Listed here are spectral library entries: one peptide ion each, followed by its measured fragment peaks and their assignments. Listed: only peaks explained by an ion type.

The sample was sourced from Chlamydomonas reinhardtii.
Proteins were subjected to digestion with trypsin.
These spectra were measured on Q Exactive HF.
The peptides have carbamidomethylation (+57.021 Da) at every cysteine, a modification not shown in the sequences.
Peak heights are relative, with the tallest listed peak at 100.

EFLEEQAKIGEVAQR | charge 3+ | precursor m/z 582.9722
120.081 11 imm(F) | 175.119 9 y1 | 249.123 11 a2 | 374.215 4 y3
473.284 6 y4 | 659.349 100 y6 | 670.354 10 y12-18^2 | 772.432 77 y7
900.524 51 y8 | 971.572 17 y9
Confidence: high, 98%

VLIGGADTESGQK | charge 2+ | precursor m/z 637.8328
129.103 1 y1-18 | 185.165 9 a2 | 213.160 8 b2 | 332.193 3 y3
419.225 10 y4 | 548.267 4 y5 | 649.316 13 y6 | 764.342 11 y7
835.377 6 y8 | 892.402 22 y9 | 931.411 11 y10-18 | 949.422 100 y10
1044.490 3 y11-18 | 1062.506 44 y11
Confidence: high, 99%